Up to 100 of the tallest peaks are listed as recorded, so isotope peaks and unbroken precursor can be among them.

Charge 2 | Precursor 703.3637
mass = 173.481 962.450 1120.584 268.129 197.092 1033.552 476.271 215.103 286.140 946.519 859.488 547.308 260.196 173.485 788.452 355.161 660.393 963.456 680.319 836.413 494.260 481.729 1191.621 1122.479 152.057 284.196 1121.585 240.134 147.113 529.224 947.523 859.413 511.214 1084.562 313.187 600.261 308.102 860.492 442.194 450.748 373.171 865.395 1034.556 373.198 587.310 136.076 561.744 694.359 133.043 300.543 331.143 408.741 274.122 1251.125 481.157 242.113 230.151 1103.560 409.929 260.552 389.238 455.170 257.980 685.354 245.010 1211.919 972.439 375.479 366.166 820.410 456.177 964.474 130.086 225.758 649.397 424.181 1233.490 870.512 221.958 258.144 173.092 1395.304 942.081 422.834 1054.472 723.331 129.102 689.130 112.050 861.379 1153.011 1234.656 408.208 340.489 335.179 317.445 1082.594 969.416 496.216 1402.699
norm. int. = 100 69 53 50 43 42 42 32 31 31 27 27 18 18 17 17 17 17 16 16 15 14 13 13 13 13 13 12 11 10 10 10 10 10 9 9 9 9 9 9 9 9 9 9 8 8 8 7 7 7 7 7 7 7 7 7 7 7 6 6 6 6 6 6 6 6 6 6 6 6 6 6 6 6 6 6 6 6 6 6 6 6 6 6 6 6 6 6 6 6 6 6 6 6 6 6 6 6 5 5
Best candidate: [Acetyl]-ATASSSAQLASELK
Certainty: very strong
PTMs: acetylation on the N-terminus; Elemental formula: C58H100N16O24; Precursor mass error: +2.3 ppm; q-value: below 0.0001; Protein match: Flavanone 4-reductase (CHLRE_13g569350v5, A0A2K3CZN9); Protein positions: 2-15; Taxon: Chlamydomonas reinhardtii; Precursor neutral mass: 1404.713 Da; Order not shown by the fragments: A1-T2
Peak identities: 129.102 -> y1-H2O; 130.086 -> y1-NH3; 147.113 -> y1; 173.092 -> int. TA; 197.092 -> b2-H2O; 215.103 -> b2; 258.144 -> a3; 260.196 -> y2; 268.129 -> b3-H2O; 286.140 -> b3; 313.187 -> int. AQL; 355.161 -> b4-H2O; 373.171 -> b4; 389.238 -> y3; 442.194 -> b5-H2O; 476.271 -> y4; 529.224 -> b6-H2O; 547.308 -> y5; 587.310 -> y12-H2O++; 600.261 -> b7-H2O; 660.393 -> y6; 694.359 -> precursor-H2O++; 788.452 -> y7; 859.413 -> b9; 859.488 -> y8; 860.492 -> y8 M+1; 946.519 -> y9; 947.523 -> y9 M+1; 1033.552 -> y10; 1034.556 -> y10 M+1; 1103.560 -> y11-NH3; 1120.584 -> y11; 1121.585 -> y11 M+1; 1191.621 -> y12

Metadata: Sample organism: Chlamydomonas reinhardtii. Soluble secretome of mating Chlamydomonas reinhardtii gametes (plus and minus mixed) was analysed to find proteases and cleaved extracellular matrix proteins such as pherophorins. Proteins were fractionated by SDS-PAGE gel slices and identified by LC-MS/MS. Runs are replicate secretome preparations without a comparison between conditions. Conditions of this sample: material: soluble secretome of mating gametes; extract: SDS-PAGE gel slice, tryptic digest. The digest was prepared with trypsin. The mass spectrometer used was Orbitrap Fusion, with HCD as the fragmentation method.